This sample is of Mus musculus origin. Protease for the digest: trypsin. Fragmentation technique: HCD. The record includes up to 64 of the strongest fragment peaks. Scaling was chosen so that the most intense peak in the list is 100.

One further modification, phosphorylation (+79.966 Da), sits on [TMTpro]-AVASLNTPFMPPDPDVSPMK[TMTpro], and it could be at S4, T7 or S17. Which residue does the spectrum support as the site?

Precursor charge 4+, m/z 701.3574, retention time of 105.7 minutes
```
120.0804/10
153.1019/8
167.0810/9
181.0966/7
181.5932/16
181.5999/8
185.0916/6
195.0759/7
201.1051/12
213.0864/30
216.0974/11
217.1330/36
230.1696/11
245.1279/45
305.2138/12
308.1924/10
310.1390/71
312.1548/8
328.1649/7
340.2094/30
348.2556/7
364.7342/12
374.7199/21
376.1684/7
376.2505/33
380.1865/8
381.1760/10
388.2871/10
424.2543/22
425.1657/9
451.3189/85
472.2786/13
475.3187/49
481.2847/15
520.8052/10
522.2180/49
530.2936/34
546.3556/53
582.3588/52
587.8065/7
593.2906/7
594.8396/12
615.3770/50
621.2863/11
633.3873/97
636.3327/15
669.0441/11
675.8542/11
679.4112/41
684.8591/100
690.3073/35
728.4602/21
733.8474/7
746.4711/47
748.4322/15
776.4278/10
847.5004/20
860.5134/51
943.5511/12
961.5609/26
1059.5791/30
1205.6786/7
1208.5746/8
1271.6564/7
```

The modification resides on S17; written in full, [TMTpro]-AVASLNTPFMPPDPDVS[Phospho]PMK[TMTpro]. The site that agrees with y10++ at 733.8474, b7 at 961.5609 and b9 at 1205.6786 is S17 and not T7. S17 accounts for b4 at 633.3873, b5 at 746.4711 and b6 at 860.5134, which S4 cannot do.

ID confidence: 99%
Peak annotations:
y1 +K[TMTpro]	451.3189
y2 +M	582.3588
y3 +P	679.4112
y3++	340.2094
y10++	733.8474
b1 +[TMTpro]-A	376.2505
b2 +V	475.3187
b3 +A	546.3556
b4 +S	633.3873
b5 +L	746.4711
b6 +N	860.5134
b7 +T	961.5609
b9 +PF	1205.6786
y4-H3PO4	748.4322
y4-H3PO4++	374.7199
y5-H3PO4	847.5004
y5-H3PO4++	424.2543
y7-H3PO4	1059.5791
y7-H3PO4++	530.2936
y8-H3PO4++	587.8065
y9-H3PO4	1271.6564
y9-H3PO4++	636.3327
y10-H3PO4++	684.8591
b4-H2O	615.3770
b5-H2O	728.4602
b7-H2O	943.5511
a1	348.2556
int(PD-CO)	185.0916
int(PD)	213.0864
int(NT)	216.0974
int(PF-CO)	217.1330
int(PF)	245.1279
int(PPD)	310.1390
int(PDV)	312.1548
int(PFM)	376.1684
int(PDPD)	425.1657
int(PPDPD)	522.2180
int(PPDPDV)	621.2863
imm. F	120.0804
whole tag	305.2138